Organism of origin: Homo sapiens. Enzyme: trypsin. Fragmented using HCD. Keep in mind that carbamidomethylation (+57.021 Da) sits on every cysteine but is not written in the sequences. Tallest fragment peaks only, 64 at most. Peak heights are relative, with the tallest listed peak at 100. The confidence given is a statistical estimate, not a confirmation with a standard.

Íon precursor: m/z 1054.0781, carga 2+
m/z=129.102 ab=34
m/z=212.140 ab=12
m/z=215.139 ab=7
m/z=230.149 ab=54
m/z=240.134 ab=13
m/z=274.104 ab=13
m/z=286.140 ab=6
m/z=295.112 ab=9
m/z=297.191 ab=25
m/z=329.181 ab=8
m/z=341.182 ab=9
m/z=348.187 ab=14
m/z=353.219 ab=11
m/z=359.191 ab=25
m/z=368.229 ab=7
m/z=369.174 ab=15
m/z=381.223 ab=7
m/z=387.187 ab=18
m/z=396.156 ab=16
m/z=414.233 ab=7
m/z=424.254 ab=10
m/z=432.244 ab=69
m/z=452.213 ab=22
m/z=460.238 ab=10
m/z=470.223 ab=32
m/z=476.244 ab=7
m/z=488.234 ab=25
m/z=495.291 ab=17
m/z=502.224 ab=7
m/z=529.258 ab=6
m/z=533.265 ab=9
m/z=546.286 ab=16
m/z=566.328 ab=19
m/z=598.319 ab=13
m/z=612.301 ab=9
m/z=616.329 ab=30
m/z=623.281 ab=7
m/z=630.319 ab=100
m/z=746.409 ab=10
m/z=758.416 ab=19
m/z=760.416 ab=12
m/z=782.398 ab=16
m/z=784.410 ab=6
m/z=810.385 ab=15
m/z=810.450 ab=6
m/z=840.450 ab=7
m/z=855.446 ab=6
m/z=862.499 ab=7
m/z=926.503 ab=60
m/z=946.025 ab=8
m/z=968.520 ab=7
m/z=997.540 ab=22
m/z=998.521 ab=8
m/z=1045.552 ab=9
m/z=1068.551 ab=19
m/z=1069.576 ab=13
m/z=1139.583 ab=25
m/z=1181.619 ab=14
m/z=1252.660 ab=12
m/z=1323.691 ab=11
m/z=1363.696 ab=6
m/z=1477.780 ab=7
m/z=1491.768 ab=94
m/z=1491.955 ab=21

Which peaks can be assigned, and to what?
129.10 is y1-H2O, 240.13 is int(PAA), 274.10 is b3, 286.14 is int(N(+0.98)GL), 297.19 is int(KPA), 348.19 is y4, 353.22 is int(PAAL), 359.19 is a4, 368.23 is int(KPAA), 369.17 is b4-H2O, 387.19 is b4, 424.25 is int(PAALA), 460.24 is a5, 470.22 is b5-H2O, 476.24 is y6, 488.23 is b5, 495.29 is int(PAALAA), 533.27 is y7, 598.32 is b6-H2O, 612.30 is y8-H2O, 616.33 is b6, 630.32 is y8, 746.41 is y18++, 758.42 is y9, 784.41 is b8, 810.45 is y19++, 855.45 is b9, 926.50 is y11, 946.03 is y22++, 997.54 is y12, 1045.55 is precursor-NH3++

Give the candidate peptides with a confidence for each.
TN(+0.98)GLTKPAALAAAPAKPGGAGGSK (confidence 99%)

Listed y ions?
y4, y6, y7, y8, y9, y11, y12, y18, y19 and y22.

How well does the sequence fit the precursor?
We calculate m/z 1054.0789, so the error is -0.8 ppm.

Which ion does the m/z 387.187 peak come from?
The ion b4 accounts for m/z 387.187: the first 4 residues (TNGL), charge 1+.

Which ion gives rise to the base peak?
m/z 630.319 = y8; the last 8 residues (PGGAGGSK), charge 1+.